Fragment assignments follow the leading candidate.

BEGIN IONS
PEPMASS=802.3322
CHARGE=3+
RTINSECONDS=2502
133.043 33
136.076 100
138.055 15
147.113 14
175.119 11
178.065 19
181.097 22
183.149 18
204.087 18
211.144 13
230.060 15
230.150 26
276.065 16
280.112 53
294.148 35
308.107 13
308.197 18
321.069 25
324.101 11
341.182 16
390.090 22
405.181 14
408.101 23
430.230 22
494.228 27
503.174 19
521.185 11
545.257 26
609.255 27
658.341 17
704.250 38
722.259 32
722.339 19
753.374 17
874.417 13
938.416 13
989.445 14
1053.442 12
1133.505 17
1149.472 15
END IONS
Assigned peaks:
- a1, 133.04
- imm. Y, 136.08
- y1, 147.11
- int PL-CO, 183.15
- int PL, 211.14
- y2-CH4SO, 230.15
- int C(+57.02)D, 276.07
- y2, 294.15
- int PPL, 308.20
- b2, 321.07
- int YC(+57.02), 324.10
- b3-H2O, 390.09
- y3-H2O, 405.18
- b3, 408.10
- y4-CH4SO, 430.23
- y4, 494.23
- b4-H2O, 503.17
- b4, 521.19
- y5-CH4SO, 545.26
- y5, 609.26
- y6-CH4SO, 658.34
- b6-H2O, 704.25
- b6, 722.26
- y6, 722.34
- y8-CH4SO, 874.42
- y8, 938.42
- y9-CH4SO, 989.45
- y9, 1053.44
- y10-CH4SO, 1149.47
First choice: C(+57.02)C(+57.02)SINSPPLYC(+57.02)DSEIDAEM(+15.99)K
Certainty: 99%
PTMs: carbamidomethylation on C1, carbamidomethylation on C2, carbamidomethylation on C11 and oxidation on M19
Elemental formula: C97H153N25O38S4
Calculated mass: 2403.9691 Da
Matched intensity: 76%

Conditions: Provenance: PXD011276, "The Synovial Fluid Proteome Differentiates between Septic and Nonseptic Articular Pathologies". The sample analysed here came from Equus caballus. Conditions of this sample: material: synovial fluid; health: healthy; collection: post mortem, abattoir; extract: ProteoMiner low-abundance protein enrichment, on-bead tryptic digest. Protease used: trypsin. These spectra were measured on Q Exactive.